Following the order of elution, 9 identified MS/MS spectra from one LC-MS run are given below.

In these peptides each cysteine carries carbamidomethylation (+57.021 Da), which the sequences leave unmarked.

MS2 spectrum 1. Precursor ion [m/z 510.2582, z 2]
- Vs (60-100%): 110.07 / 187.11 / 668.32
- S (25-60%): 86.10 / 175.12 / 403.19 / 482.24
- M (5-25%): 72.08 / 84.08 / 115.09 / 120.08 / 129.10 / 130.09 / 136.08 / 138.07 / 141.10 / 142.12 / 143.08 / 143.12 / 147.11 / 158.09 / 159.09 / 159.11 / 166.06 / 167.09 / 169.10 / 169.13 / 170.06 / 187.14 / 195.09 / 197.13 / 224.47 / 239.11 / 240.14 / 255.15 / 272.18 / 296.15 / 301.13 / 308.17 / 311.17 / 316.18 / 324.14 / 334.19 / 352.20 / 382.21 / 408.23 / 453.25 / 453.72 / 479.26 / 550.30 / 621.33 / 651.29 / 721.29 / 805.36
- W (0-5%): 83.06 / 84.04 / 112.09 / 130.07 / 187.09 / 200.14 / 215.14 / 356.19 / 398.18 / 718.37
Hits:
1. LTHWGSYR (confidence 0.99)
Precursor mass error: +3.3 ppm; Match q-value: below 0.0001
Ion assignments: L/I immonium at 86.10, H immonium at 110.07, R-NH3 immonium at 112.09, Y immonium at 136.08, y1-NH3 at 158.09, W immonium at 159.09, y1 at 175.12, a2 at 187.14, b2-H2O at 197.13, b2 at 215.14, int. TH at 239.11, int. HW-CO at 296.15, int. HW at 324.14, b3-H2O at 334.19, b3 at 352.20, y6^2+ at 403.19, y7^2+ at 453.72, y4 at 482.24, y5-NH3 at 651.29, y5 at 668.32, y6 at 805.36

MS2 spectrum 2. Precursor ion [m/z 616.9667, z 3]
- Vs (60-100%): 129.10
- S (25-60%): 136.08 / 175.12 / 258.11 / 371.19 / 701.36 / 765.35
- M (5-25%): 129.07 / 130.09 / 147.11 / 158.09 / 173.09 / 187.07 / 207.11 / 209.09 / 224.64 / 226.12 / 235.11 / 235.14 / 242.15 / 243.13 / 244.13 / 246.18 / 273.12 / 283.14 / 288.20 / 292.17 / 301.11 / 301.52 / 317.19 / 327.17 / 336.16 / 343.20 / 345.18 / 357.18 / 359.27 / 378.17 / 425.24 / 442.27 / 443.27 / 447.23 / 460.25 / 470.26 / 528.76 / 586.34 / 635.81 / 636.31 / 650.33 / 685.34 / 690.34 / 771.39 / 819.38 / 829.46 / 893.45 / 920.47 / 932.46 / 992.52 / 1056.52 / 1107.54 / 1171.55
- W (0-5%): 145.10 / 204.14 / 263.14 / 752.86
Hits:
1. DKTAYVDYKDTNM(ox)LR (confidence 0.99)
Precursor mass error: +3.2 ppm; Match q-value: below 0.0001
Ion assignments: Y immonium at 136.08, y1-NH3 at 158.09, b3^2+ at 173.09, y1 at 175.12, b2-H2O at 226.12, b2 at 244.13, y2 at 288.20, b3-H2O at 327.17, int. TAY at 336.16, b3 at 345.18, int. YVD at 378.17, y7^2+ at 447.23, y8^2+ at 528.76, y10^2+ at 635.81, y10^2+ isotope at 636.31, y5 at 650.33, y6-CH4SO at 701.36, y12^2+ at 752.86, y6 at 765.35, y7-CH4SO at 829.46, y7 at 893.45, y8-CH4SO at 992.52, y8 at 1056.52, y9-CH4SO at 1107.54, y9 at 1171.55
Probably mixed in: GGGELETEVADR/2 at m/z 616.79, with b4 at 301.11, y4 at 460.25, y6 at 690.34, y7 at 819.38

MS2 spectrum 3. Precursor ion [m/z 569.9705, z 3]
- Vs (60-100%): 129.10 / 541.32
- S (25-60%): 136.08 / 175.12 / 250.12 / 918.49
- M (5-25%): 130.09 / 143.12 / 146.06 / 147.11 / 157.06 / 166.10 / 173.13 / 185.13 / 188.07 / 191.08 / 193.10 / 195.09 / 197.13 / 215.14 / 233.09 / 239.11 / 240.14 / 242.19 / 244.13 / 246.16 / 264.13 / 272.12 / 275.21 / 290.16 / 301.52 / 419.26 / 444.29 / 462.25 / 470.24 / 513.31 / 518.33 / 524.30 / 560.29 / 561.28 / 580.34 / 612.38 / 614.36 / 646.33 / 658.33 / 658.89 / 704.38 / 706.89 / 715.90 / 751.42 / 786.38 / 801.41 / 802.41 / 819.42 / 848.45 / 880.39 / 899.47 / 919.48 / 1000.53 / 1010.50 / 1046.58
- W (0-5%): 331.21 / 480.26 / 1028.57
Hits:
1. NYDGVLKVDGEVGSKK (confidence 0.99)
Precursor mass error: +3.4 ppm; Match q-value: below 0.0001
Ion assignments: y1-H2O at 129.10, y1-NH3 at 130.09, Y immonium at 136.08, y1 at 147.11, int. VGS at 244.13, a2 at 250.12, int. DGV at 272.12, y2 at 275.21, y4 at 419.26, y5 at 518.33, y11^2+ at 580.34, y7 at 704.38, y14-H2O^2+ at 706.89, y14^2+ at 715.90, y8-H2O at 801.41, y8 at 819.42, y9 at 918.49, y10-H2O at 1028.57, y10 at 1046.58

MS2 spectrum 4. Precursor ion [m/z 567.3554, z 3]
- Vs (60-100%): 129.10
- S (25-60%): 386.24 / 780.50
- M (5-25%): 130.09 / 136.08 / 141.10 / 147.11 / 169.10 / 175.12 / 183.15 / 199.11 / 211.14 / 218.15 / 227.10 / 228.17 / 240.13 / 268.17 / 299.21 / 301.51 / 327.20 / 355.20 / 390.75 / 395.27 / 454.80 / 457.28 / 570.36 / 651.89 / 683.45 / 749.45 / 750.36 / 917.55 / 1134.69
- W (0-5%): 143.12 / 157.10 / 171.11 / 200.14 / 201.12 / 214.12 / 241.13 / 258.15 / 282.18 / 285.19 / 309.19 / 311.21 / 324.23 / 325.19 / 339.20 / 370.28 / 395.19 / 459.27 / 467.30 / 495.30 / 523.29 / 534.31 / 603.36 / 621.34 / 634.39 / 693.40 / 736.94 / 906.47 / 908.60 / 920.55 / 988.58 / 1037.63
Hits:
1. VKGLPAPEKPLLAPAAK (confidence 0.99)
Precursor mass error: +2.8 ppm; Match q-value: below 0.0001
Ion assignments: y1-H2O at 129.10, y1-NH3 at 130.09, y1 at 147.11, y2-H2O at 200.14, y2-NH3 at 201.12, b2-NH3 at 211.14, y2 at 218.15, b2 at 228.17, int. APA at 240.13, b3-NH3 at 268.17, int. LPA at 282.18, b3 at 285.19, int. KGL at 299.21, int. PLL at 324.23, int. GLPA at 339.20, int. PEK at 355.20, y4 at 386.24, y8^2+ at 390.75, int. PAPE at 395.19, int. PLLA at 395.27, y9^2+ at 454.80, y5 at 457.28, int. PAPEK at 523.29, y6 at 570.36, y12^2+ at 603.36, y13^2+ at 651.89, y7 at 683.45, y15^2+ at 736.94, y8 at 780.50, y9 at 908.60, b9 at 920.55, y10 at 1037.63, y11 at 1134.69

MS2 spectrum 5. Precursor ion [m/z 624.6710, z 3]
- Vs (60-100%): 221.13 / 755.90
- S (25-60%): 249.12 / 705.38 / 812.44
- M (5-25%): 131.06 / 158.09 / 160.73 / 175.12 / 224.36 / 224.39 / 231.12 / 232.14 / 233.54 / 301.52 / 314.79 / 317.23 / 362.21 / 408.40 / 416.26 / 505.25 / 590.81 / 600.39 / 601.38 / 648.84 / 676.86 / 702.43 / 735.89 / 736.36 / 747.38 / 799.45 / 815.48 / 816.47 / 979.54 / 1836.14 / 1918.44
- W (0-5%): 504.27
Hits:
1. TFITGGVHADRVIVCAR (confidence 0.90)
Precursor mass error: +4.0 ppm; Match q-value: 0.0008
Ion assignments: y1-NH3 at 158.09, y1 at 175.12, a2 at 221.13, b2 at 249.12, b3 at 362.21, y14^3+ at 504.27, y4 at 505.25, y12^2+ at 676.86, y13^2+ at 705.38, y14-NH3^2+ at 747.38, y14^2+ at 755.90, y15^2+ at 812.44

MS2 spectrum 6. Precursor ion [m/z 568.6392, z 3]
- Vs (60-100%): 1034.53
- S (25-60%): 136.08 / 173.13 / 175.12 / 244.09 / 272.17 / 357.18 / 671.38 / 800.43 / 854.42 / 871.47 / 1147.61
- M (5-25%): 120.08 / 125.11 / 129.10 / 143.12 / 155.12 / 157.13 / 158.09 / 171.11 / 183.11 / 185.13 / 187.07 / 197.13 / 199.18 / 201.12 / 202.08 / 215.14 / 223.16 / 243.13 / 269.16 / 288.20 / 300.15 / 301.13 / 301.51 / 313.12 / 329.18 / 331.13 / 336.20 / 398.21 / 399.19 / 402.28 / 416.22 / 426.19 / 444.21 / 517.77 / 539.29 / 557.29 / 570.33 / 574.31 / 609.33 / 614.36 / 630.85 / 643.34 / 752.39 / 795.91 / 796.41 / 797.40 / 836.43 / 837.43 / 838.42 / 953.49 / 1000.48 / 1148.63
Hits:
1. LSGGELIYAEGPDKVR (confidence 0.99)
Precursor mass error: +4.0 ppm; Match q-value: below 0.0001
Ion assignments: Y immonium at 136.08, y1-NH3 at 158.09, a2 at 173.13, y1 at 175.12, b2-H2O at 183.11, int. GE at 187.07, b2 at 201.12, int. SGG at 202.08, int. EL-CO at 215.14, int. EL at 243.13, int. GGE at 244.09, int. GEL at 300.15, int. SGGE at 331.13, y6^2+ at 336.20, int. GGEL at 357.18, int. GPDK at 398.21, y3 at 402.28, a5 at 416.22, b5 at 444.21, y9^2+ at 517.77, b6-H2O at 539.29, b6 at 557.29, y10^2+ at 574.31, y5 at 614.36, y11^2+ at 630.85, y6 at 671.38, y14^2+ at 752.39, y15^2+ at 795.91, y15^2+ isotope at 796.41, y7 at 800.43, y8 at 871.47, y9 at 1034.53, y10 at 1147.61

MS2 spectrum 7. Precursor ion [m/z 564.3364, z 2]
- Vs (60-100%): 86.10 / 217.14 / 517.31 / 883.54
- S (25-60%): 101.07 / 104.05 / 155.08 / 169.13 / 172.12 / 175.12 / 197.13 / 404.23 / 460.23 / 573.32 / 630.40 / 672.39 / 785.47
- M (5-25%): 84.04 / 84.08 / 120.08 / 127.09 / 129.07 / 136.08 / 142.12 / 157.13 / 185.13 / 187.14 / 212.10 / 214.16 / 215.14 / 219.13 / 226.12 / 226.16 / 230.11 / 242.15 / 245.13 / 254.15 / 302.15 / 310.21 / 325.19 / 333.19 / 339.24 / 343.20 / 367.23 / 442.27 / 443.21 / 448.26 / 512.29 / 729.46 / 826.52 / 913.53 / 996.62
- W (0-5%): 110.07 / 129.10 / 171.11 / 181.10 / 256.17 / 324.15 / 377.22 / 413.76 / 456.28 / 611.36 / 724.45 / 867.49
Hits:
1. MLGPVILAASR (confidence 0.99)
Precursor mass error: +4.4 ppm; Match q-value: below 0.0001
Ion assignments: L/I immonium at 86.10, M immonium at 104.05, int. GP-CO at 127.09, int. GP at 155.08, int. LA-CO at 157.13, int. PV-CO at 169.13, int. LG at 171.11, y1 at 175.12, int. LA at 185.13, int. PV at 197.13, int. AAS-H2O at 212.10, a2 at 217.14, int. AAS at 230.11, b2 at 245.13, int. GPV at 254.15, int. LAA at 256.17, b3 at 302.15, int. PVI at 310.21, y3 at 333.19, int. LAAS at 343.20, int. LGPV at 367.23, y4 at 404.23, y8^2+ at 413.76, y9^2+ at 442.27, y5 at 517.31, b6 at 611.36, y6 at 630.40, b7 at 724.45, y7 at 729.46, y8 at 826.52, y9 at 883.54, y10 at 996.62

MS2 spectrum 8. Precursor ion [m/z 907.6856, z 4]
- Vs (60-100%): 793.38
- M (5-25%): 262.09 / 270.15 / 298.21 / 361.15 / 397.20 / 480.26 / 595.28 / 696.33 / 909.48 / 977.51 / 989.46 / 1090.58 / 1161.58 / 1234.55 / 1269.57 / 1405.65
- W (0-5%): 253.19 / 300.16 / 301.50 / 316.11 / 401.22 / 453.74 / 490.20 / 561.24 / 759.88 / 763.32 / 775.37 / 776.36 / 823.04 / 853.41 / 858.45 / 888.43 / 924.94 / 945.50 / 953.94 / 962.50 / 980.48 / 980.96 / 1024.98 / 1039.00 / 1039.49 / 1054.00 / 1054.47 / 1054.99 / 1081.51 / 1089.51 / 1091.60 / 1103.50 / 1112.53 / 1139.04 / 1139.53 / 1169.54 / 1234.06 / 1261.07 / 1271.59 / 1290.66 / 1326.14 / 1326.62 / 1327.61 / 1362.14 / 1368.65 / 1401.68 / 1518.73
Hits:
1. TCVEAMAATQGHTQSLHTNALDEALALPTDFSAR (confidence 0.90)
Precursor mass error: +1.1 ppm; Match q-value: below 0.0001
Ion assignments: b2 at 262.09, int. LAL at 298.21, int. VEA at 300.16, int. DEA at 316.11, b3 at 361.15, y7^2+ at 397.20, y8^2+ at 453.74, y4 at 480.26, b4 at 490.20, b5 at 561.24, y5 at 595.28, y6 at 696.33, b7 at 763.32, y7-H2O at 775.37, y7-NH3 at 776.36, y7 at 793.38, b23^3+ at 823.04, b18-H2O^2+ at 953.94, y9 at 977.51, y10 at 1090.58, b21-NH3^2+ at 1103.50, b22^2+ at 1169.54, b23^2+ at 1234.06, b24-NH3^2+ at 1261.07, b24^2+ at 1269.57, y12 at 1290.66

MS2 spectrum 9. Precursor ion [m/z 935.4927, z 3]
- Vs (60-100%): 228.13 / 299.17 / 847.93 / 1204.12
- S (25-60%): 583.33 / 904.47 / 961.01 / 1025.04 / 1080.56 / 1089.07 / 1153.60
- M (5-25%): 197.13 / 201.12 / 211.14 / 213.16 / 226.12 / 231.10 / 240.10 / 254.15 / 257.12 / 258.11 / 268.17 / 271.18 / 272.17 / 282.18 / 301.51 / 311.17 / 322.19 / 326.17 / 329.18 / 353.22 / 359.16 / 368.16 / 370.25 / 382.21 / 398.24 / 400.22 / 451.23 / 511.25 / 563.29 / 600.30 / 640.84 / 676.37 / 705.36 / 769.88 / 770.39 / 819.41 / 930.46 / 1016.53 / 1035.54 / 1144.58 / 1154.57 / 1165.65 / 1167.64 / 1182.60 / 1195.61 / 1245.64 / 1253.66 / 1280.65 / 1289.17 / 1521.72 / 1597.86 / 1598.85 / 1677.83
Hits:
1. GAVAVTEQQLLGVEEDLGYRLPGAYR (confidence 0.99)
Precursor mass error: +2.1 ppm; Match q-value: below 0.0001
Ion assignments: int. VT at 201.12, int. LP at 211.14, int. PGA at 226.12, b3 at 228.13, int. TE at 231.10, int. EQ-H2O at 240.10, int. QQ at 257.12, int. EQ at 258.11, int. LPG at 268.17, a4 at 271.18, b4 at 299.17, int. TEQ at 359.16, b5 at 398.24, y5 at 563.29, y10^2+ at 583.33, y11^2+ at 640.84, y6 at 676.37, y12^2+ at 705.36, y13^2+ at 769.88, y13^2+ isotope at 770.39, y14^2+ at 819.41, y15^2+ at 847.93, y16^2+ at 904.47, y17^2+ at 961.01, y18-NH3^2+ at 1016.53, y18^2+ at 1025.04, y9-NH3 at 1035.54, y19-NH3^2+ at 1080.56, y19^2+ at 1089.07, y20-H2O^2+ at 1144.58, y20^2+ at 1153.60, y10 at 1165.65, b12 at 1167.64, y21-NH3^2+ at 1195.61, y21^2+ at 1204.12, y22^2+ at 1253.66, y23^2+ at 1289.17, y13-NH3 at 1521.72, y15-NH3 at 1677.83

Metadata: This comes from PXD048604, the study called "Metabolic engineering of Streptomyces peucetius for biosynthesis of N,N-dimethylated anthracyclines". The sample was prepared from Streptomyces peucetius subsp. caesius. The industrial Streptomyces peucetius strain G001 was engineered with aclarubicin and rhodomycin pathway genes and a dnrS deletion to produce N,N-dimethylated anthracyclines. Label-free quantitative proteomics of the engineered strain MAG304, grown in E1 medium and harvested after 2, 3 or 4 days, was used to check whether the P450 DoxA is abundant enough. The digesting enzyme was trypsin. Instrument: Q Exactive HF; fragmentation: HCD.